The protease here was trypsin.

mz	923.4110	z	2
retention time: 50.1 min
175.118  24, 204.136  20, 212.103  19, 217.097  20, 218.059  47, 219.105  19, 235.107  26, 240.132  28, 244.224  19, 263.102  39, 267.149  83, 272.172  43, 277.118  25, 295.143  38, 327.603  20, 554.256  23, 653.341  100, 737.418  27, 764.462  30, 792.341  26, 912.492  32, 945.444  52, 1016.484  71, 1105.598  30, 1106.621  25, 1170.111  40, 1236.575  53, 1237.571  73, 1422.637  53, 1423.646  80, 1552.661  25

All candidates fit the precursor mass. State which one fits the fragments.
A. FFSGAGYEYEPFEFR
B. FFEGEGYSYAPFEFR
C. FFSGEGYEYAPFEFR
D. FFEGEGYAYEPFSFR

Option: D; peptide: FFEGEGYAYEPFSFR. Matched b and y ions per candidate: 2 for A, 5 for B, 2 for C and 7 for D.

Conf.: 0.99
Labelled peaks: 175.12 [y1]; 267.15 [a2]; 295.14 [b2]; 653.34 [y5]; 945.44 [y7]; 1016.48 [y8]; 1236.58 [y10]; 1237.57 [y10 13C]; 1422.64 [y12]; 1423.65 [y12 13C]